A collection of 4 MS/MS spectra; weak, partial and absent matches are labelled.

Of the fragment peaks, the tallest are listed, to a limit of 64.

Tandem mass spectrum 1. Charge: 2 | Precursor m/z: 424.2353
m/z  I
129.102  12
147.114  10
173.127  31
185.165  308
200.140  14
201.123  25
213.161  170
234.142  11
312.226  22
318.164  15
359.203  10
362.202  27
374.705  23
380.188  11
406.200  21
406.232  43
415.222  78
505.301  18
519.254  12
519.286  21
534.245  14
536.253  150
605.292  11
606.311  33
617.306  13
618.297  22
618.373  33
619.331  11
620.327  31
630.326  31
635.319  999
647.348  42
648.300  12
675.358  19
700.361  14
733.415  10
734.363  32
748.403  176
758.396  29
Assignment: VIVC[+71.0371]NTK - fairly high
Peak assignments:
m/z 147.114: y1
m/z 362.202: y3
m/z 536.253: y4
m/z 635.319: y5
m/z 318.164: y5++
m/z 748.403: y6
m/z 374.705: y6++
m/z 213.161: b2
m/z 312.226: b3
m/z 129.102: y1-H2O
m/z 617.306: y5-H2O
m/z 618.297: y5-NH3
m/z 185.165: a2

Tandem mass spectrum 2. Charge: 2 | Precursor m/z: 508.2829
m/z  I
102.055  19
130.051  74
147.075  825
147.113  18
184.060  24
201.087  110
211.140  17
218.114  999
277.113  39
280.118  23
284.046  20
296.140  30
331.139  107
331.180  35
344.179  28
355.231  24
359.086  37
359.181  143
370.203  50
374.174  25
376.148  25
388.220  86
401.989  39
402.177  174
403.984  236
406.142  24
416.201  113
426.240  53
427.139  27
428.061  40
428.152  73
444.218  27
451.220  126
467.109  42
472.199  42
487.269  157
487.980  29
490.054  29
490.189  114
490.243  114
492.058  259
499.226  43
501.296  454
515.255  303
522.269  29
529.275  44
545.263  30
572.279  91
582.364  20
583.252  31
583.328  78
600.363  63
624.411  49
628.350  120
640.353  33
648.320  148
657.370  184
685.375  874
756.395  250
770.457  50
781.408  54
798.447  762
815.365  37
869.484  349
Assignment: LAC[+71.0371]GVIGIAQ - fairly high
Peak assignments:
m/z 147.075: y1
m/z 218.114: y2
m/z 388.220: y4
m/z 501.296: y5
m/z 600.363: y6
m/z 359.181: b3
m/z 416.201: b4
m/z 515.255: b5
m/z 628.350: b6
m/z 685.375: b7
m/z 798.447: b8
m/z 869.484: b9
m/z 130.051: y1-NH3
m/z 201.087: y2-NH3
m/z 331.180: a3
m/z 487.269: a5
m/z 657.370: a7
m/z 770.457: a8
m/z 355.231: internal IGIA
m/z 402.177: internal AC[+71.0371]GV

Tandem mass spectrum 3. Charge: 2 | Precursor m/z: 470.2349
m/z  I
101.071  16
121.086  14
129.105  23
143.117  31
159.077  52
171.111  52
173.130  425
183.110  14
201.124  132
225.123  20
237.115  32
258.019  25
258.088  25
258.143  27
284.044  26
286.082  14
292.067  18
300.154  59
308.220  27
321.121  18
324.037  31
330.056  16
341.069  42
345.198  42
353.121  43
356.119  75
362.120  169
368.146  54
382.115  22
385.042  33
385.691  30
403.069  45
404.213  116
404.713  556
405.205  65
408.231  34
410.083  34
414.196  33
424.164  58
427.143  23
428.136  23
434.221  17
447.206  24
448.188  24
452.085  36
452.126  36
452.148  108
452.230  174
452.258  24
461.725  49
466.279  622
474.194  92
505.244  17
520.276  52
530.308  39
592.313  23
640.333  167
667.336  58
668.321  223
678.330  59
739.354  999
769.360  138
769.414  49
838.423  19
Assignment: AVEC[+71.0371]PPPR - medium
Peak assignments:
m/z 466.279: y4
m/z 640.333: y5
m/z 769.360: y6
m/z 171.111: b2
m/z 300.154: b3
m/z 474.194: b4
m/z 668.321: b6
m/z 143.117: a2
m/z 461.725: p-NH3++

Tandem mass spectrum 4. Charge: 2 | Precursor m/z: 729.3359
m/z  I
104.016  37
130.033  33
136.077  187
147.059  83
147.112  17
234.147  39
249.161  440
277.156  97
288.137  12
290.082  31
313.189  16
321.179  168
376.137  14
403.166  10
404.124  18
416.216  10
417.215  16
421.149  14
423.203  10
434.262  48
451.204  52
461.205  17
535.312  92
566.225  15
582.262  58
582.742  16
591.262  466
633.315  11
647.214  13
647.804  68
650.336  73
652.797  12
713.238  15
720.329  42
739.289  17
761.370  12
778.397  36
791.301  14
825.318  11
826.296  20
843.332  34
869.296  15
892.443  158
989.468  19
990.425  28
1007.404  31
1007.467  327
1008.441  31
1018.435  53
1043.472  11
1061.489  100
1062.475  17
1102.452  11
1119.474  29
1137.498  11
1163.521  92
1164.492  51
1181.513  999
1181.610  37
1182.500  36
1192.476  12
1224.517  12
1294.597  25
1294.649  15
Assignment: YIC[+71.0371]DNQDTISSK - fairly high
Peak assignments:
m/z 147.112: y1
m/z 234.147: y2
m/z 321.179: y3
m/z 434.262: y4
m/z 535.312: y5
m/z 650.336: y6
m/z 778.397: y7
m/z 892.443: y8
m/z 1007.467: y9
m/z 1181.513: y10
m/z 591.262: y10++
m/z 1294.597: y11
m/z 647.804: y11++
m/z 277.156: b2
m/z 451.204: b3
m/z 566.225: b4
m/z 1137.498: b9
m/z 1224.517: b10
m/z 633.315: y6-NH3
m/z 761.370: y7-NH3
m/z 989.468: y9-H2O
m/z 1164.492: y10-NH3
m/z 582.262: y10-H2O++
m/z 582.742: y10-NH3++
m/z 791.301: b6-NH3
m/z 1119.474: b9-H2O
m/z 249.161: a2
m/z 423.203: a3
m/z 720.329: p-H2O++
m/z 288.137: internal IC[+71.0371]
m/z 290.082: internal C[+71.0371]D
m/z 403.166: internal IC[+71.0371]D
m/z 404.124: internal C[+71.0371]DN
m/z 136.077: Y immonium

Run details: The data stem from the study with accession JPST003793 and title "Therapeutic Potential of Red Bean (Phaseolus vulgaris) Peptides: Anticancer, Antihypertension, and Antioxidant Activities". The biological material was derived from Homo sapiens. Enzymatic digestion was performed using trypsin.